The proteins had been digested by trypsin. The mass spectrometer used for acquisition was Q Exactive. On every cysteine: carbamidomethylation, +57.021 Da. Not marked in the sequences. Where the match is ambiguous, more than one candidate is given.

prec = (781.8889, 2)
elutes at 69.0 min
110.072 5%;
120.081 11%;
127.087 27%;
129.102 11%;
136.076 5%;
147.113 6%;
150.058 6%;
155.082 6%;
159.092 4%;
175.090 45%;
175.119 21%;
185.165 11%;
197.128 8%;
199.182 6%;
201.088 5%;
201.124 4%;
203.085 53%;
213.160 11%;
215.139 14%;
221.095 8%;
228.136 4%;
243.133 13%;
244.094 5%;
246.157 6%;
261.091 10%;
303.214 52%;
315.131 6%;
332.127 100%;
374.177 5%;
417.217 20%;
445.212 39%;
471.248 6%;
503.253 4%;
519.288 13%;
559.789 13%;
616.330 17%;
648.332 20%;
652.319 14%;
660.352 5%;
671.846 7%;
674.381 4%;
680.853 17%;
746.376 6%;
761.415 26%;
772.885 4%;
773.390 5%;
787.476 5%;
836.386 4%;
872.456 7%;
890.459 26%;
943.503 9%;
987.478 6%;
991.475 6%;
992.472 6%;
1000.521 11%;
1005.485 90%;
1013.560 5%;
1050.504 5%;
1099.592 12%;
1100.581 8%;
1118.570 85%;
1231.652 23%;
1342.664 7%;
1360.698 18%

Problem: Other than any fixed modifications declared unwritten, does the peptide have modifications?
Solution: No modification to report.

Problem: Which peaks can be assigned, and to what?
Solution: y1 (175.119); y2 (303.214); y4 (519.288); y5 (648.332); y6 (761.415); y7 (890.459); y8 (1005.485); y9 (1118.570); y9++ (559.789); y10 (1231.652); y10++ (616.330); y11 (1360.698); y11++ (680.853); y12++ (746.376); b2 (203.085); b3 (332.127); b4 (445.212); y7-H2O (872.456); y8-H2O (987.478); y11-H2O++ (671.846); a2 (175.090); a4 (417.217); precursor-H2O++ (772.885); EI-CO internal (215.139); EI internal (243.133); ME internal (261.091); MEI internal (374.177); EIID internal (471.248); precursor-H2O++ isotope (773.390)

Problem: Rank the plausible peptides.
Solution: AMEIIDELETDKR (99%)